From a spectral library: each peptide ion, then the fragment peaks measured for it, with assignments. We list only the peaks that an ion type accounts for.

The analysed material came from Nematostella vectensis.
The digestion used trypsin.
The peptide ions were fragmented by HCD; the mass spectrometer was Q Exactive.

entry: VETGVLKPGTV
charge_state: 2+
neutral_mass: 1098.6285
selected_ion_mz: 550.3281
m_z: [84.045,84.082,86.097,102.056,118.087,201.124,219.135,229.119,256.132,258.146,330.166,355.197,371.230,373.209,501.309,614.394,770.475,871.527]
i: [0.06,0.18,0.79,0.06,0.07,1.00,0.50,0.57,0.04,0.19,0.05,0.05,0.18,0.26,0.19,0.23,0.12,0.21]
ion: ["imm. E-H2O","imm. K-NH3","imm. L/I","imm. E","y1","a2","y2","b2","int PGT","y3-H2O","b3","y4-H2O","int TGVL","y4","y5","y6","y8","y9"]
Assignment confidence: very high, 99%